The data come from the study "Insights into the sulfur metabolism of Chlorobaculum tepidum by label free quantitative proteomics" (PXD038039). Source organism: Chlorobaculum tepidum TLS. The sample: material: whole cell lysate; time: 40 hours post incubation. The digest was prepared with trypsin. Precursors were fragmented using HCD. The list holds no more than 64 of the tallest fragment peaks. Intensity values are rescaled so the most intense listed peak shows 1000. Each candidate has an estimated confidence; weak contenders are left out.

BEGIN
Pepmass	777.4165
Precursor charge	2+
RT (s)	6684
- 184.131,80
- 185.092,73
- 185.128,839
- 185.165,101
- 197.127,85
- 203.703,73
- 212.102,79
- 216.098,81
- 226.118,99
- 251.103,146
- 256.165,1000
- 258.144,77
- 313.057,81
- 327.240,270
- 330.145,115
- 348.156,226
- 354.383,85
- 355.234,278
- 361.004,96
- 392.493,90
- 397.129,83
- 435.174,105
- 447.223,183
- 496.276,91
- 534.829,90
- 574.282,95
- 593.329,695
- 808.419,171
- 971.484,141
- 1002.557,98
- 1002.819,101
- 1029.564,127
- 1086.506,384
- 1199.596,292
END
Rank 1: ALAVIDYSQPSYVK 0.99
Mods: none; Calculated monoisotopic mass: 1552.8137 Da; Explained intensity: 77%; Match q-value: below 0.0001; Species: Chlorobaculum tepidum; Residues the ladder does not order: A1-L2, S8-Q9, S11-K14
Annotated peaks:
185.092,int. PS
185.128,b(2)
216.098,int. SQ
226.118,int. QP
251.103,int. YS
256.165,b(3)
327.240,a(4)
330.145,int. PSY-H2O
348.156,int. PSY
355.234,b(4)
447.223,int. PSYV
496.276,y(4)
593.329,y(5)
808.419,y(7)
971.484,y(8)
1086.506,y(9)
1199.596,y(10)